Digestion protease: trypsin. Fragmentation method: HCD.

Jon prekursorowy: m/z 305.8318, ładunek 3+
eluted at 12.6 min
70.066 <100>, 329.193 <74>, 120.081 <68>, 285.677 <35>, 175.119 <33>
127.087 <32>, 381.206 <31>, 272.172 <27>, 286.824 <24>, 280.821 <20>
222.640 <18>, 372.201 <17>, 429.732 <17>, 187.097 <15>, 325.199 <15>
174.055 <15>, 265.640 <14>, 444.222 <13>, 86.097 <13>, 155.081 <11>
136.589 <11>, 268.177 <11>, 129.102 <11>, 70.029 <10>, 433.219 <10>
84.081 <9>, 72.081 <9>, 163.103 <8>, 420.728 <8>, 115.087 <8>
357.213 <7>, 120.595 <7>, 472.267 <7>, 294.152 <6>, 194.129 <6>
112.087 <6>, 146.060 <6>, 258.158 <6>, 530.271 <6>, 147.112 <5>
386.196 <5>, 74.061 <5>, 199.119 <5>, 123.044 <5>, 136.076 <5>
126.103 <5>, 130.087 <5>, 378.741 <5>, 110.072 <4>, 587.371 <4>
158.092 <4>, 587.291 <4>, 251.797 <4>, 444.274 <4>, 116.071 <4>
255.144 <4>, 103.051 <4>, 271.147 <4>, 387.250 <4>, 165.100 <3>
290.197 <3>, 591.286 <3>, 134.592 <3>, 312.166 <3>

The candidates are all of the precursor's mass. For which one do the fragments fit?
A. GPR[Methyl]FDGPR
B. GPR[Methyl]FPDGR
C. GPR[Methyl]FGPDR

Result: A, GPR[Methyl]FDGPR. Counting the matched b and y ions gives 15 for A, 9 for B and 9 for C.

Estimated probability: 0.99
Fragment assignments:
70.066 → P immonium
112.087 → R-NH3 immonium
120.081 → F immonium
127.087 → a2
136.589 → y2^2
155.081 → b2
158.092 → y1-NH3
163.103 → b3^2
165.100 → y3^2
175.119 → y1
255.144 → y2-NH3
268.177 → internal PR[Methyl]
272.172 → y2
286.824 → y7^3
294.152 → b5^2
312.166 → y3-NH3
325.199 → b3
329.193 → y3
372.201 → y6-H2O^2
381.206 → y6^2
420.728 → y7-H2O^2
429.732 → y7^2
433.219 → internal R[Methyl]FD
444.222 → y4
444.274 → a4
472.267 → b4
530.271 → internal PR[Methyl]FD
587.291 → b5
591.286 → y5